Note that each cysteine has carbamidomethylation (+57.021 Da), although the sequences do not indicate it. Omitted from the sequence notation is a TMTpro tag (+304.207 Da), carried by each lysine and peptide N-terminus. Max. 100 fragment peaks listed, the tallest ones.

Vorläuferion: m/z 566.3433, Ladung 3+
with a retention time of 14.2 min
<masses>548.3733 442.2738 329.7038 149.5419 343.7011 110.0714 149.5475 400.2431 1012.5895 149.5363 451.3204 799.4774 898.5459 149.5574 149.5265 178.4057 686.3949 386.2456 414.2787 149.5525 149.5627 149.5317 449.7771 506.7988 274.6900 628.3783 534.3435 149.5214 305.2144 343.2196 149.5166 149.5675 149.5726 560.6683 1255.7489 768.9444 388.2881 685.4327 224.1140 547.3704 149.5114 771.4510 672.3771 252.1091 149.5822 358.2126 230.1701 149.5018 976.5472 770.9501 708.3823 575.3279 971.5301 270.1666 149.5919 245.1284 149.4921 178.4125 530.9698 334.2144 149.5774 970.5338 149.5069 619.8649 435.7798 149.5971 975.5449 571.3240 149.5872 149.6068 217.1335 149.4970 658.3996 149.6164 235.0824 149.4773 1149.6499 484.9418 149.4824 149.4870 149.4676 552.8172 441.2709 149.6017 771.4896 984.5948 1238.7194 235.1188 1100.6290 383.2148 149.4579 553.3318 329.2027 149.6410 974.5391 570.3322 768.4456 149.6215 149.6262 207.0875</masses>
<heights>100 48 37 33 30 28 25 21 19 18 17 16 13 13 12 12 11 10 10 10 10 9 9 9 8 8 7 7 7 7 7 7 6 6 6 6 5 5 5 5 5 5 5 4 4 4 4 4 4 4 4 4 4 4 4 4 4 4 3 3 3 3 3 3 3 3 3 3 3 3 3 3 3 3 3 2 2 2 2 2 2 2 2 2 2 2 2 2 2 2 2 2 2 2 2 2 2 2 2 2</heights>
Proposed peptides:
#1 HPFIVNHPK (prob. 99%)
Chemical formula: C68[13C]14H127N17[15N]4O17
Monoisotopic mass: 1696.0070 Da
Mass error: +0.6 ppm
Backbone bonds with an ion: 8 of 8
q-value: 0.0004
Source protein: Double-stranded RNA-specific adenosine deaminase (ADAR, P55265)
Species: Homo sapiens
Observed mass: 1696.008 Da
Order taken from the database: none
Peaks accounted for: 451.3204 y1+; 548.3733 y2+; 274.6900 y2++; 685.4327 y3+; 343.2196 y3++; 1255.7489 y8+; 628.3783 y8++; 442.2738 b1+; 270.1666 b2++; 686.3949 b3+; 343.7011 b3++; 799.4774 b4+; 400.2431 b4++; 898.5459 b5+; 449.7771 b5++; 1012.5895 b6+; 506.7988 b6++; 1149.6499 b7+; 575.3279 b7++; 1238.7194 y8-NH3+; 619.8649 y8-NH3++; 414.2787 a1+; 658.3996 a3+; 771.4896 a4+; 984.5948 a6+; 560.6683 prec-NH3+++; 217.1335 int PF-CO; 224.1140 int NH-CO; 235.1188 int HP; 245.1284 int PF; 252.1091 int NH; 358.2126 int PFI; 571.3240 int PFIVN; 708.3823 int PFIVNH; 110.0714 Imm-H; 305.2144 intact tag

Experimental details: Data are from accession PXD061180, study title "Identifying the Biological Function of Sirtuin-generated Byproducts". The sample derives from Homo sapiens. Digested with trypsin. Peptides were fragmented with HCD and the spectra were recorded on Orbitrap Fusion Lumos.